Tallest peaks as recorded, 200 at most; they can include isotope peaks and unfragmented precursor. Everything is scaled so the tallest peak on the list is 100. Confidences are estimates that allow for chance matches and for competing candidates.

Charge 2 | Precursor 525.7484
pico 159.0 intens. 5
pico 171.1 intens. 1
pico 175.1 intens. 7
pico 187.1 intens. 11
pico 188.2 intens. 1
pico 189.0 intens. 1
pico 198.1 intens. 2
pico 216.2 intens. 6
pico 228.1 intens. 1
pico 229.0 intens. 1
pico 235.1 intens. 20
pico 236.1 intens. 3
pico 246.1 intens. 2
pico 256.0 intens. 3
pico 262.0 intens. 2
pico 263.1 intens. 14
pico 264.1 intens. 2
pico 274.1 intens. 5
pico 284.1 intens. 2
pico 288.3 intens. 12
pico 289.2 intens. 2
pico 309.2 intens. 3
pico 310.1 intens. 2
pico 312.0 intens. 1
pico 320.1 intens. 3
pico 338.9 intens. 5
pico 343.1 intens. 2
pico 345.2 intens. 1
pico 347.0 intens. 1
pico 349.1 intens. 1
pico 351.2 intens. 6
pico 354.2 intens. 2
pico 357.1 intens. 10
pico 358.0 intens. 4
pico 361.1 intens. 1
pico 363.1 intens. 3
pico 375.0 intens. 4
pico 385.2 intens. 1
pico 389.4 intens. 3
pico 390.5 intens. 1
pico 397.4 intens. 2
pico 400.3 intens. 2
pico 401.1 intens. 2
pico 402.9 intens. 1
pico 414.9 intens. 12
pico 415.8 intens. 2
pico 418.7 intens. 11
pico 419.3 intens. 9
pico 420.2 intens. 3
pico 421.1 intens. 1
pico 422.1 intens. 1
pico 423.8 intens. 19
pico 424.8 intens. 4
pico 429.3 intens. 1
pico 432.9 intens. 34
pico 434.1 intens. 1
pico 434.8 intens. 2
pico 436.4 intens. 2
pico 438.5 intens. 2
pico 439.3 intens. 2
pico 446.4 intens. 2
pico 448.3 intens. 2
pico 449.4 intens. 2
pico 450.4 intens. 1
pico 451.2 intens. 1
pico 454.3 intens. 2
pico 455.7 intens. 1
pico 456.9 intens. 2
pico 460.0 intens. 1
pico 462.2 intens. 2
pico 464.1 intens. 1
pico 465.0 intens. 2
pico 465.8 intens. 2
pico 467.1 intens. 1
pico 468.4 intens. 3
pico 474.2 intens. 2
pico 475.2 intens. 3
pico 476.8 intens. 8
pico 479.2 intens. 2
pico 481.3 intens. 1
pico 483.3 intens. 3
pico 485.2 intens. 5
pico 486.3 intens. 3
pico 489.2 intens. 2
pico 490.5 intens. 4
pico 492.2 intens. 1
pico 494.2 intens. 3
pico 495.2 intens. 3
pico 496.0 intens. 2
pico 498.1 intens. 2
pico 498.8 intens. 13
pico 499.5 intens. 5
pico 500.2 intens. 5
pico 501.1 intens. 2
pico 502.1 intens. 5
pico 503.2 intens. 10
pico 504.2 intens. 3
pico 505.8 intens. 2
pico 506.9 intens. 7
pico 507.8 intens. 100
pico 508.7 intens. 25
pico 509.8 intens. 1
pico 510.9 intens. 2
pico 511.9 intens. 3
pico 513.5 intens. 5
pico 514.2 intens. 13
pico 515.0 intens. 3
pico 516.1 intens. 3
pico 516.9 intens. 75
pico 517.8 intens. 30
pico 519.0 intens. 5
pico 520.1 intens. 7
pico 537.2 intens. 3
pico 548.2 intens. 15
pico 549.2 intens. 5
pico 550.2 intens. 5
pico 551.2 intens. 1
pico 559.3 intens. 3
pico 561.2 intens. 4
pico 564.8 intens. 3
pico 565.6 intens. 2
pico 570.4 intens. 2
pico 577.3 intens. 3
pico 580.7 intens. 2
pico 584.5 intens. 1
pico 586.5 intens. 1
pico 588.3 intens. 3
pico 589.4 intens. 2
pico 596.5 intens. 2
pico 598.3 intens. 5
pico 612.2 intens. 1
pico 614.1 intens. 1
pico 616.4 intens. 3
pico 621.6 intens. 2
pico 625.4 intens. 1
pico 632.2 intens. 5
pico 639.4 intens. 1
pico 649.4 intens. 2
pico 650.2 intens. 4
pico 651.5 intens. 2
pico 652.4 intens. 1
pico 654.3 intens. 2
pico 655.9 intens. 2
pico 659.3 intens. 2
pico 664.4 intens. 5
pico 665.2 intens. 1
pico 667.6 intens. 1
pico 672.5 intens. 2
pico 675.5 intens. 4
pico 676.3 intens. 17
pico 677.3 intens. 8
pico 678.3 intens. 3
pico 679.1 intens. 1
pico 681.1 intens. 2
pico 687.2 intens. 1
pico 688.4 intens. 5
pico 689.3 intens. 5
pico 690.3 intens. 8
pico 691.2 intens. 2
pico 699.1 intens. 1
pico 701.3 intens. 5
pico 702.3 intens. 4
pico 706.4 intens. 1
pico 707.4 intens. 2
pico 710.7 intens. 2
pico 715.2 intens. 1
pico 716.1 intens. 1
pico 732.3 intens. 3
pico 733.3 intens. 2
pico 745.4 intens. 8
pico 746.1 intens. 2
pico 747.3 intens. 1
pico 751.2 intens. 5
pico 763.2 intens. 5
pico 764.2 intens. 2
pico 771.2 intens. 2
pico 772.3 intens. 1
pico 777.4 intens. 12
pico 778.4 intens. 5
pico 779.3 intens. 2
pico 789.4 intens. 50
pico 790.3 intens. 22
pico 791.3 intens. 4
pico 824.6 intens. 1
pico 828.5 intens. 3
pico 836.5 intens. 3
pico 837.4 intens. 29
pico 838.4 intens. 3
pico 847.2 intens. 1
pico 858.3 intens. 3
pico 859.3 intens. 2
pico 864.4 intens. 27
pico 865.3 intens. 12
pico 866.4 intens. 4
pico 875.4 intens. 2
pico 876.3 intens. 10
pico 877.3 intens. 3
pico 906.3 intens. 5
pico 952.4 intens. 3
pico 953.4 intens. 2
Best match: DASTQEMLR
Confidence: confident, 99%
Next best: nothing close
Molecular formula: C41H71N13O17S | Precursor mass error: +1.0 ppm | Explained intensity: 31% | Backbone bonds with an ion: 7 of 8 | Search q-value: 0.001 | Neutral mass: 1049.482 Da
Assignments: 159.0 a2, 175.1 y1, 187.1 b2, 246.1 a3, 256.0 b3-18, 274.1 b3, 288.3 y2, 357.1 b4-18, 419.3 y3, 420.2 y3 isotope, 423.8 y7-18^2+, 432.9 y7^2+, 503.2 b5, 504.2 b5 isotope, 516.9 precursor-18^2+, 548.2 y4, 549.2 y4 isotope, 632.2 b6, 659.3 y5-17, 676.3 y5, 677.3 y5 isotope, 763.2 b7, 764.2 b7 isotope, 777.4 y6, 778.4 y6 isotope, 858.3 b8-18, 864.4 y7, 865.3 y7 isotope, 876.3 b8, 877.3 b8 isotope

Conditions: Digestion protease: trypsin. Fragmentation type: CID. MS2 resolution: low (0.5 m/z tolerance).